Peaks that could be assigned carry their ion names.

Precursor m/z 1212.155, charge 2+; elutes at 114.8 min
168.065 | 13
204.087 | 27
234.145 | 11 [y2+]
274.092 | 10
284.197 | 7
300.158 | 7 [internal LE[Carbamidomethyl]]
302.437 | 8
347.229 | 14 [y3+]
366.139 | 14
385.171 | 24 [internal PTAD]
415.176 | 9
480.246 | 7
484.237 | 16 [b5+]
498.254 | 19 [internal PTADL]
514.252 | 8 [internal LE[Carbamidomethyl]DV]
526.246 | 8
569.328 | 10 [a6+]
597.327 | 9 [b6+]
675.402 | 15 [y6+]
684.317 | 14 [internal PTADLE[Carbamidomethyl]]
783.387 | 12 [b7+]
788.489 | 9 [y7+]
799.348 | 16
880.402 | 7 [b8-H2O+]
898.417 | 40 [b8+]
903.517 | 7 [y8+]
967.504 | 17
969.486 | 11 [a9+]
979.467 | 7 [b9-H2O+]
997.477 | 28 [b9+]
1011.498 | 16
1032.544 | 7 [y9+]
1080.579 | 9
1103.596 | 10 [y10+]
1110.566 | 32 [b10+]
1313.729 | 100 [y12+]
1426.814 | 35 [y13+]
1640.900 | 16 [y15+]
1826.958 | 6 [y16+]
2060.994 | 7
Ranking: {"VPTADLE[Carbamidomethyl]DVLPLAEDITNILSK": "90%"}
Modified residues: carbamidomethylation on E7 | Theoretical neutral mass: 2422.2843 Da | Cleavages seen: 13 of 21 | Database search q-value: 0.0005 | Protein match: Vitamin D-binding protein (GC, P02774) | Location: 243-264 | Neutral mass: 2422.295 Da | Stretches of unproven order: V1-D5, P11-L12, T17-I19, S21-K22

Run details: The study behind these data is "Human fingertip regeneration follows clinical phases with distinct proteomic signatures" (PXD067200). The sample was sourced from Homo sapiens. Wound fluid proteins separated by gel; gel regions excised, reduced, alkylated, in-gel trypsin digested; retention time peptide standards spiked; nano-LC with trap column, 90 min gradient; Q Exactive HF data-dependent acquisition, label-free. Experimental condition: material: wound fluid; clinical group: fingertip amputation wound; treatment: silicone finger cap. The protease here was trypsin. Instrument of acquisition: Q Exactive HF.